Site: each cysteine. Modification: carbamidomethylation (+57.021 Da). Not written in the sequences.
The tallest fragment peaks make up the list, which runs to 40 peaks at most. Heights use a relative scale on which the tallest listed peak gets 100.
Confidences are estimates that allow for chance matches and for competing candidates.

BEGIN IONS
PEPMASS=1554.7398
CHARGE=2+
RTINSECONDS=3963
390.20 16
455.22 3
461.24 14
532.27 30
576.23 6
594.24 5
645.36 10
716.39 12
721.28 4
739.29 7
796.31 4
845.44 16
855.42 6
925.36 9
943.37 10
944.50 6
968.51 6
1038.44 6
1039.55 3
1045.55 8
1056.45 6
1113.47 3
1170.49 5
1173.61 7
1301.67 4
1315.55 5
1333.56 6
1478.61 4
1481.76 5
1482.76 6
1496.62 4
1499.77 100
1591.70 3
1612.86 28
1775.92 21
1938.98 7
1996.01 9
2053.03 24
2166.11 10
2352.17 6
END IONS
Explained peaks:
1499.77  y_15
532.27  y_6
1612.86  y_16
2053.03  y_20
1775.92  y_17
845.44  y_9
390.20  y_4
461.24  y_5
716.39  y_8
645.36  y_7
2166.11  y_21
943.37  b_8
1996.01  y_19
925.36  b_8-18
1045.55  y_11
1173.61  y_12
1938.98  y_18
739.29  b_6-18
1038.44  b_9-18
576.23  b_5-18
2352.17  y_23
944.50  y_10
1333.56  b_12
1482.76  y_15-17
1056.45  b_9
1481.76  y_15-18
594.24  b_5
1315.55  b_12-18
1170.49  b_11
1496.62  b_13
1478.61  b_13-18
1301.67  y_13
796.31  b_7-18
1591.70  b_14-18
455.22  internal PTQQ
1113.47  b_10
Candidates, best first: {"DFTETYGELGGYYLPTQQTVEAIAAGGEK": 0.99}
PTMs: none
Molecular formula: C139H206N32O49
Intensity explained: 96%
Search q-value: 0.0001
From protein: Slr1900 protein (slr1900, P73328)
Protein positions: 205-233
Protein's organism: Synechocystis sp.
Order not shown by the fragments: D1-T5, G7-E8, P15-T16, G26-K29

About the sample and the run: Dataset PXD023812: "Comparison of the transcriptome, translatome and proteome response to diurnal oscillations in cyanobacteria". Sampled organism(s): Synechocystis sp. PCC 6803 substr. GT-I. Recorded for this sample: strain: PCC 6803 substrain GT-I; material: cells; medium: BG-11; setting: turbidostat photobioreactor, artificial day-night light regime, 7% CO2. enzyme=trypsin. Instrument = Q Exactive HF; fragmentation = HCD.